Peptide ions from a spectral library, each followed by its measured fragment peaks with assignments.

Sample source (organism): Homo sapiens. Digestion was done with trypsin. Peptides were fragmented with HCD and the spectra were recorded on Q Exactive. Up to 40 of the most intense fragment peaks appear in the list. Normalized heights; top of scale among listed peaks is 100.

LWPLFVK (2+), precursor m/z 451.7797
70.066/32 imm P
72.081/23 imm V
74.061/3
84.045/3
84.081/10 imm K-NH3
86.097/100 imm L/I
96.990/3
96.996/4
101.071/2
102.055/2
110.072/4
113.107/2
120.081/21 imm F
129.102/16 y_1-H2O
130.065/3
130.086/8 y_1-NH3
132.081/9
136.075/15
141.102/55
147.113/17 y_1
158.093/3
159.091/13 imm W
175.119/17
183.149/12 internal PL-CO
187.086/14
211.144/24 internal PL
219.149/3
233.166/2
246.181/7 y_2
246.963/2
272.175/21 a_2
300.171/4 b_2
302.195/7 y_5^2
358.213/24 internal PLF
393.249/13 y_3
414.381/2
414.865/7
429.282/2
457.277/3 internal PLFV
603.385/19 y_5
Posterior probability: 0.95

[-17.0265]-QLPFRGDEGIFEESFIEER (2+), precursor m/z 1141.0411
159.091/49
175.118/89 y_1
197.127/12 a_2
217.134/10 internal PF-CO
228.134/14
243.133/10 internal IE
245.128/12 internal PF
272.123/66
304.161/100 y_2
357.154/8
384.200/15
385.207/46
433.204/15 y_3
455.210/11
546.288/12 y_4
682.358/11 b_6
780.382/36 y_6
781.374/11
797.393/66 b_7
812.359/11
909.432/16 y_7
926.438/19 b_8
1096.532/21 b_10
1132.030/16 parent-H2O^2
1185.559/14 y_9
1243.596/14 b_11
1258.570/12
1355.631/17 y_11
1371.365/11
1372.663/17 b_12
1484.697/60 y_12
1501.704/13 b_13
1502.700/20 b_13 13C
1588.719/13 b_14
1656.757/33 y_14
1977.884/16 b_17
1978.919/32
2106.976/15 b_18
2108.029/16
2188.321/11
Posterior probability: 0.99

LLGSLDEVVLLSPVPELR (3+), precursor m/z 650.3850
136.076/77
143.118/29
147.113/15
159.092/10
169.134/15 internal PV-CO
173.128/11 internal SL-CO
175.119/42 y_1
183.149/16
185.165/13
193.098/49
197.128/17 internal PV
199.181/55 a_2
201.124/32 internal SL
214.119/9
227.175/33 b_2
229.118/15 internal LD
257.651/10 y_4^2
277.120/13
284.139/13
284.196/9 b_3
288.202/43 y_2
303.175/12
306.181/62
355.177/12
442.277/12
486.256/9
497.268/28 y_4-NH3
514.300/81 y_4
586.369/9
628.344/16
710.420/100 y_6
715.411/11
743.369/16
797.445/76 y_7
813.439/11
827.453/10 b_8
910.535/31 y_8
926.519/16 b_9
942.571/11
1023.619/15 y_9
Posterior probability: 0.99

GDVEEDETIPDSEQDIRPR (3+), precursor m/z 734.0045
172.071/11
175.119/38 y_1
195.076/25
200.139/13
201.123/20 internal VE-CO
213.087/48 internal PD
215.139/13 internal TI
229.118/25 internal VE
230.113/12
231.096/11 internal ET
234.146/24
241.081/13
244.129/15 a_3
245.077/16 internal ED
271.182/12 y_4^2
272.124/28 b_3
272.172/21 y_2
274.188/25
302.148/13
328.114/17 internal DET-H2O
346.122/12 internal DET
401.164/11 b_4
457.155/12
483.256/21
500.762/60 y_8^2
541.356/51 y_4
598.284/15 y_10-NH3^2
606.801/100 y_10^2
663.343/25 y_11^2
672.244/31 internal PDSEQD
713.868/31 y_12^2
778.389/44 y_13^2
835.900/30 y_14^2
891.413/11 y_15-H2O^2
900.417/40 y_15^2
956.432/14 y_16-NH3^2
964.944/19 y_16^2
1000.529/13
1195.572/23 y_10-NH3
1212.602/26 y_10
Posterior probability: 0.99

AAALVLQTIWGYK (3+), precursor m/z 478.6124
101.071/46 imm Q
110.072/34
115.087/85 a_2
120.081/83
129.102/96 y_1-H2O
130.065/33
130.086/44 y_1-NH3
136.076/61 imm Y
141.066/16
143.081/100 b_2
147.113/86 y_1
157.134/52 internal AL-CO
159.091/92 imm W
175.119/17
177.102/34
183.149/20
185.128/49 internal AL
185.165/41
199.180/44
201.123/17
211.144/17
214.118/69 b_3
227.176/20
233.164/14
242.150/15 internal LQ
244.108/16 internal WG
256.165/19 internal AAL
284.199/14 internal ALV
310.176/37 y_2
327.202/40 b_4
355.234/14 internal AALV
367.198/49 y_3
398.277/17 a_5
426.273/35 b_5
553.274/87 y_4
615.352/14
640.373/15
666.357/17 y_5
767.407/19 y_6
895.462/17 y_7
Posterior probability: 0.99